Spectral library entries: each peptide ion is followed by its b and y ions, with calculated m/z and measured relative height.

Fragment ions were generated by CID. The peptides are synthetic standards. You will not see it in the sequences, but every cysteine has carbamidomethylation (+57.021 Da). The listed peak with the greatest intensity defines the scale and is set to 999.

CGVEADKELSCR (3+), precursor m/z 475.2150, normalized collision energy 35
554.26, 999 (y9++)
422.18, 629 (y3)
632.23, 500 (b6)
489.74, 470 (y8++)
603.79, 450 (y10++)
545.25, 350 (b10++)
535.27, 340 (y4)
664.31, 330 (y5)
317.13, 320 (b3)
396.71, 320 (y6++)
445.19, 250 (b8++)
454.22, 230 (y7++)
446.17, 190 (b4)
218.06, 100 (b2)
501.73, 100 (b9++)
335.15, 80 (y2)
175.12, 60 (y1)
760.33, 60 (b7)
625.26, 50 (b11++)
889.37, 50 (b8)
268.14, 40 (y4++)
517.21, 40 (b5)
380.67, 30 (b7++)
211.59, 20 (y3++)
332.66, 20 (y5++)
792.40, 20 (y6)

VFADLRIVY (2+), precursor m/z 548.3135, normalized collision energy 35
457.78, 999 (b8++)
914.55, 809 (b8)
849.48, 749 (y7)
182.08, 400 (y1)
815.48, 400 (b7)
389.73, 310 (y6++)
247.14, 220 (b2)
281.15, 180 (y2)
778.45, 160 (y6)
408.24, 150 (b7++)
663.42, 110 (y5)
318.18, 100 (b3)
498.78, 100 (y8++)
433.21, 70 (b4)
702.39, 60 (b6)
996.55, 40 (y8)
394.23, 30 (y3)
425.25, 30 (y7++)

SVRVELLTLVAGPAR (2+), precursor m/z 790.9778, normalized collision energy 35
1238.75, 999 (y12)
1010.64, 960 (y10)
1011.62, 807 (b9)
747.46, 749 (y14++)
571.32, 596 (b5)
897.55, 538 (y9)
1139.68, 500 (y11)
784.47, 480 (y8)
1110.69, 442 (b10)
1181.73, 442 (b11)
683.42, 365 (y7)
898.54, 346 (b8)
684.40, 327 (b6)
343.21, 307 (y3)
471.27, 250 (y5)
570.34, 250 (y6)
697.93, 250 (y13++)
1406.84, 250 (b14)
400.23, 211 (y4)
668.40, 154 (b13++)
703.92, 115 (b14++)
449.77, 96 (b8++)
619.88, 96 (y12++)
392.74, 77 (y8++)
399.25, 77 (b7++)
442.28, 77 (b4)
797.49, 77 (b7)
505.82, 58 (y10++)
506.31, 58 (b9++)
591.37, 58 (b11++)
449.28, 38 (y9++)
1335.80, 38 (b13)
246.16, 19 (y2)

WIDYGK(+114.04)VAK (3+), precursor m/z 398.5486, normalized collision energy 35
447.74, 999 (y7++)
390.22, 989 (y6++)
504.28, 959 (y8++)
218.15, 579 (y2)
317.22, 549 (y3)
300.17, 370 (b2)
147.11, 300 (y1)
616.38, 220 (y5)
415.20, 190 (b3)
439.21, 160 (b6++)
559.36, 160 (y4)
488.75, 150 (b7++)
894.47, 150 (y7)
280.18, 130 (y4++)
159.11, 120 (y3++)
524.27, 110 (b8++)
578.26, 110 (b4)
635.28, 90 (b5)
308.69, 80 (y5++)
779.44, 60 (y6)
877.42, 20 (b6)
1007.55, 20 (y8)

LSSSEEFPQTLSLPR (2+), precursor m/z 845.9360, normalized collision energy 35
911.53, 999 (y8)
1058.60, 300 (y9)
472.29, 280 (y4)
780.34, 210 (b7)
1187.64, 140 (y10)
1219.58, 130 (b11)
686.42, 120 (y6)
272.17, 100 (y2)
1419.70, 100 (b13)
585.37, 90 (y5)
745.88, 80 (y13++)
385.26, 70 (y3)
814.48, 70 (y7)
633.27, 60 (b6)
1306.62, 50 (b12)
1005.45, 40 (b9)
1106.50, 40 (b10)
789.39, 30 (y14++)
1316.68, 30 (y11)
504.23, 20 (b5)
1403.72, 20 (y12)
702.36, 10 (y12++)

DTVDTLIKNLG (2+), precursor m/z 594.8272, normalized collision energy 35
557.31, 999 (b10++)
1000.53, 504 (b9)
431.18, 394 (b4)
544.35, 343 (y5)
758.39, 343 (b7)
500.77, 222 (b9++)
645.31, 141 (b6)
873.50, 121 (y8)
886.49, 91 (b8)
657.43, 81 (y6)
486.79, 71 (y9++)
532.22, 71 (b5)
303.17, 40 (y3)
189.12, 30 (y2)
443.75, 30 (b8++)
972.57, 30 (y9)
217.08, 20 (b2)
316.15, 20 (b3)

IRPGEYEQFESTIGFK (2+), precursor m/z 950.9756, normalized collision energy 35
1249.58, 999 (b10)
1550.75, 739 (b13)
1631.76, 609 (y14)
652.37, 579 (y6)
816.38, 519 (y14++)
845.42, 500 (b7)
351.20, 480 (y3)
928.48, 420 (y8)
1607.77, 390 (b14)
1120.54, 330 (b9)
1437.66, 320 (b12)
973.47, 300 (b8)
464.29, 290 (y4)
625.30, 270 (b10++)
1348.64, 270 (y11)
553.31, 260 (b5)
1056.54, 250 (y9)
877.92, 240 (b15++)
781.41, 230 (y7)
804.39, 230 (b14++)
1754.84, 230 (b15)
565.33, 170 (y5)
1336.62, 160 (b11)
719.34, 130 (b12++)
894.43, 130 (y15++)
716.37, 120 (b6)
1185.58, 110 (y10)
739.35, 100 (y12++)
560.77, 90 (b9++)
767.86, 90 (y13++)
294.18, 80 (y2)
668.81, 80 (b11++)
775.88, 70 (b13++)
270.19, 60 (b2)
1534.71, 50 (y13)
593.29, 40 (y10++)
424.27, 30 (b4)
487.24, 30 (b8++)
528.77, 20 (y9++)
674.82, 20 (y11++)
1477.68, 20 (y12)

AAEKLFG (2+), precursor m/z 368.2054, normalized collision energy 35
593.33, 999 (y5)
330.69, 430 (b6++)
143.08, 320 (b2)
513.30, 170 (b5)
464.29, 150 (y4)
660.37, 150 (b6)
223.11, 110 (y2)
332.69, 110 (y6++)
664.37, 90 (y6)
336.19, 80 (y3)
272.12, 40 (b3)
297.17, 40 (y5++)
200.61, 20 (b4++)
400.22, 20 (b4)
257.16, 10 (b5++)